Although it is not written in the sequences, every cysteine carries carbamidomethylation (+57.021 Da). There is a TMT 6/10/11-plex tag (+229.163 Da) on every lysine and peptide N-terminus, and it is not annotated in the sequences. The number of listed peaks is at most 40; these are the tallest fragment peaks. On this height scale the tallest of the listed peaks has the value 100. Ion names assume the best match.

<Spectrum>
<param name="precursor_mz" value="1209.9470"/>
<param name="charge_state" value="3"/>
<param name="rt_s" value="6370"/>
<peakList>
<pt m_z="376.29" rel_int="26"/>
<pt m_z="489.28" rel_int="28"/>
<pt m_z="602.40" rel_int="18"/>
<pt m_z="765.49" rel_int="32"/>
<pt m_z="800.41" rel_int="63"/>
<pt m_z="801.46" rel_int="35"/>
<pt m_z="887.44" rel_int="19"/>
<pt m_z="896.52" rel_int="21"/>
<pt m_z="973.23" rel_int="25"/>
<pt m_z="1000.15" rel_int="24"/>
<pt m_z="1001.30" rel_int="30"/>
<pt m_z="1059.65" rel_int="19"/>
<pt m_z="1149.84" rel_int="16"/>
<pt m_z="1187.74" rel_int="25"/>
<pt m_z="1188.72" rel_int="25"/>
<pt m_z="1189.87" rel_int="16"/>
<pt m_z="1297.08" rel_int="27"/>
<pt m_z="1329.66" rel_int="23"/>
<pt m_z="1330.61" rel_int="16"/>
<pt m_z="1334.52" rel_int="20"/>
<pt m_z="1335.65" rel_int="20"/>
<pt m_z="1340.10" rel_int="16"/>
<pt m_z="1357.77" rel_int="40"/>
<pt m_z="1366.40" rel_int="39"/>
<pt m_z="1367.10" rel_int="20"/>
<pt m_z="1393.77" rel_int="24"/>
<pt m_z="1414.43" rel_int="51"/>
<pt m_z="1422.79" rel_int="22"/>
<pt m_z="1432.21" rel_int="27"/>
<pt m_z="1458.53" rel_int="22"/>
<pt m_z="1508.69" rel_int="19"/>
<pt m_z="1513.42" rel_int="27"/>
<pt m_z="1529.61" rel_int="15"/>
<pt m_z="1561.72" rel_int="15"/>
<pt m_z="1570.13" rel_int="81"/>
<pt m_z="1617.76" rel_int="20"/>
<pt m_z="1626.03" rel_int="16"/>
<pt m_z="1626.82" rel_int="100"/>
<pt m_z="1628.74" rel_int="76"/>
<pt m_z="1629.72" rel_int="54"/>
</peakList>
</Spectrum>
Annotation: [(376.29, "y1"), (489.28, "y2"), (602.40, "y3"), (765.49, "y4"), (887.44, "b6"), (896.52, "y5"), (973.23, "b16²⁺"), (1000.15, "y15²⁺"), (1059.65, "y6"), (1149.84, "y18²⁺"), (1187.74, "y7"), (1329.66, "b10"), (1330.61, "b10 13C"), (1366.40, "b23²⁺"), (1422.79, "b24-H2O²⁺"), (1458.53, "b11"), (1508.69, "y10"), (1513.42, "b25²⁺"), (1529.61, "b12"), (1570.13, "b26²⁺"), (1617.76, "b27-H2O²⁺ or b27-NH3²⁺"), (1628.74, "b13"), (1629.72, "b13 13C")]
Top candidate: NSVDELNN(+0.98)NVEAVSQTSSSSFQYMYLLK isolated at M+1 [0.35] or NSVDELNNN(+0.98)VEAVSQTSSSSFQ(+0.98)YMYLLK [0.15] or NSVDELNN(+0.98)NVEAVSQTSSSSFQ(+0.98)YMYLLK [0.10] or NSVDELN(+0.98)NNVEAVSQTSSSSFQ(+0.98)YMYLLK [0.05]
Measured neutral mass: 3626.819 Da (M+1 peak)

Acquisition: The material is from Homo sapiens. The peptides come from proteins digested with trypsin. Instrument = Orbitrap Fusion Lumos; fragmentation = CID. MS2 resolution: low (0.5 m/z tolerance).